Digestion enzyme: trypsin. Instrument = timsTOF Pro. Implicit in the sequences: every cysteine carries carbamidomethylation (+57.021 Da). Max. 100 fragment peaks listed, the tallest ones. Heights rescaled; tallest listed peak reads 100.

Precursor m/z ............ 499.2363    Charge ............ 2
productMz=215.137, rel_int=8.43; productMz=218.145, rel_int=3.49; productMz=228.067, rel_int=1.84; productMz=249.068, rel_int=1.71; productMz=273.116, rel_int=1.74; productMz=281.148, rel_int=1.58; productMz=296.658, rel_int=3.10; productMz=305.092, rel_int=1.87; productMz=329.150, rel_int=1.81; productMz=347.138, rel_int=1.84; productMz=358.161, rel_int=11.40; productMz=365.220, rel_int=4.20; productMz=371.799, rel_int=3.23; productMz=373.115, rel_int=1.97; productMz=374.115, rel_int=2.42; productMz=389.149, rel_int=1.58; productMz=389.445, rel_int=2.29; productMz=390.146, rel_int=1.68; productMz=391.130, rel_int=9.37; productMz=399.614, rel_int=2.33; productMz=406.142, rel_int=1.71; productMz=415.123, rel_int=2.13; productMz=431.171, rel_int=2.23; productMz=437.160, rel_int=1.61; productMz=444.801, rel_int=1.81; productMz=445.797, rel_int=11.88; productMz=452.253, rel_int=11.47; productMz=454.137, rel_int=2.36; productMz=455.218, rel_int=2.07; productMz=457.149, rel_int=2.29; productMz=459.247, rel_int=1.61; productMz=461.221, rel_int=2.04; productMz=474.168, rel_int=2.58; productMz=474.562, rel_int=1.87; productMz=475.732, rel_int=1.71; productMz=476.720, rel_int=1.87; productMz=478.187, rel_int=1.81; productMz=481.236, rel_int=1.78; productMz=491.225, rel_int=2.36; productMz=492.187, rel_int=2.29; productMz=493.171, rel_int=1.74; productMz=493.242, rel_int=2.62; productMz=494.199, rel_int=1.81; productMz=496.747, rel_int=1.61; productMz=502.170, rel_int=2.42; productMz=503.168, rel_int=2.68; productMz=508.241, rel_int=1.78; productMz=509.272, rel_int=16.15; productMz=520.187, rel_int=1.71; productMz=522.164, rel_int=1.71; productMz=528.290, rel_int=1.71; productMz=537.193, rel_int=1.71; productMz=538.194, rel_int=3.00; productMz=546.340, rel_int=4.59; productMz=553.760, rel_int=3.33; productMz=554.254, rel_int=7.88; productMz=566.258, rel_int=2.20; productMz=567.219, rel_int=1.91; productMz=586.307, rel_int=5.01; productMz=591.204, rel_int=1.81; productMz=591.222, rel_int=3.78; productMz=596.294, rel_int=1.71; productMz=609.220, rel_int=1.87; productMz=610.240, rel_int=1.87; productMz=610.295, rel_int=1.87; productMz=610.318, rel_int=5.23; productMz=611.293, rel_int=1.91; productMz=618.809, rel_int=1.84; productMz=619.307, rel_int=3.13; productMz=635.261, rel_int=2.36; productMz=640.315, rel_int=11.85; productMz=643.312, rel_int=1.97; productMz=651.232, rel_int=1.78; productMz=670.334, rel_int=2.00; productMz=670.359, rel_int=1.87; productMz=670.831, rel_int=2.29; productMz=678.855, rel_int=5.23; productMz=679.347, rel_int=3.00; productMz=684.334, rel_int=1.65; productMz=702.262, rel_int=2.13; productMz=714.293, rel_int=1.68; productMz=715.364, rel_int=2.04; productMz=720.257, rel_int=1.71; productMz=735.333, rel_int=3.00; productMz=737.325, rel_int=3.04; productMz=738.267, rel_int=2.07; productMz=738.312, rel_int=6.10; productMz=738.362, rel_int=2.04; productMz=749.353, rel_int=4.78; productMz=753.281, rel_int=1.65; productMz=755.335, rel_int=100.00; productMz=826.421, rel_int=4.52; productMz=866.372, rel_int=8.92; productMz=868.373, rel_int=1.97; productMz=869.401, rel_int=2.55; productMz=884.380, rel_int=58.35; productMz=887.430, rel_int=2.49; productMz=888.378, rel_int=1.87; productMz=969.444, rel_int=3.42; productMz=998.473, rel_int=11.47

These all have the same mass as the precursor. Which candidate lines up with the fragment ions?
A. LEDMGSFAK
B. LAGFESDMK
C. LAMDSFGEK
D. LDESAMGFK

LEDMGSFAK, option A. Tally of matched b and y ions: 7 for A, 1 for B, 1 for C and 3 for D.

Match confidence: 99%
Peaks accounted for: [(215.137, "a2"), (358.161, "b3"), (365.220, "y3"), (391.130, "int. DMGS"), (452.253, "y4"), (509.272, "y5"), (640.315, "y6"), (737.325, "y7-18"), (738.312, "y7-17"), (755.335, "y7"), (866.372, "y8-18"), (884.380, "y8")]